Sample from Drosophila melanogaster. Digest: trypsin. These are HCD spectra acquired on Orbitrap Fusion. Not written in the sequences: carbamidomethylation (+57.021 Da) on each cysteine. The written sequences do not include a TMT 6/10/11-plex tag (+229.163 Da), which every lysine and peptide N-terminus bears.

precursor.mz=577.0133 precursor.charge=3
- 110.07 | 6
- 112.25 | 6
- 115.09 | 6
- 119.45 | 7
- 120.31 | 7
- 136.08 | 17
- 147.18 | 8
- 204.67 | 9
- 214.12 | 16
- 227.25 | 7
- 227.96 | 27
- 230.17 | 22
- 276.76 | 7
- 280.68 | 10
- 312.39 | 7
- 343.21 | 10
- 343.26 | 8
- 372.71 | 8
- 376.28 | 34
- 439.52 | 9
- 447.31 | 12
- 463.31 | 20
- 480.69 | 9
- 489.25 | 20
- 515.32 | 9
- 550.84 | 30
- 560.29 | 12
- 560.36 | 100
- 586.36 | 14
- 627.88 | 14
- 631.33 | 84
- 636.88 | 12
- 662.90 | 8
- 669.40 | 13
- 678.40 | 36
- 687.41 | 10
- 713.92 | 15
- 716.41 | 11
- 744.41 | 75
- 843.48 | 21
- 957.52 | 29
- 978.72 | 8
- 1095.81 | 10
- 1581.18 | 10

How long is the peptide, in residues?
Number of residues: 13.

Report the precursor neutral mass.
1728.018 Da, the result of (m/z minus 1.00728) times 3.

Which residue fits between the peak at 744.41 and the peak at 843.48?
Here the gap is 99.07, a match for valine (V) with its residue mass of 99.07.

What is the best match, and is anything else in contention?
1. SGDAAIVNLVPSK: 99%

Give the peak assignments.
y1 +K: 376.28
y2 +S: 463.31
y3 +P: 560.36
y3(2+): 280.68
b3 +SGD: 489.25
b4 +A: 560.29
b5 +A: 631.33
b6 +I: 744.41
b7 +V: 843.48
b8 +N: 957.52
a6: 716.41
internal-VN: 214.12
tag ion: 230.17

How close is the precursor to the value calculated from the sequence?
A theoretical m/z of 577.0135 puts the error at -0.4 ppm.

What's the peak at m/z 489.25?
The m/z 489.25 peak is b3, meaning the first 3 residues (SGD), charge 1+.

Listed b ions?
b3, b4, b5, b6, b7 and b8.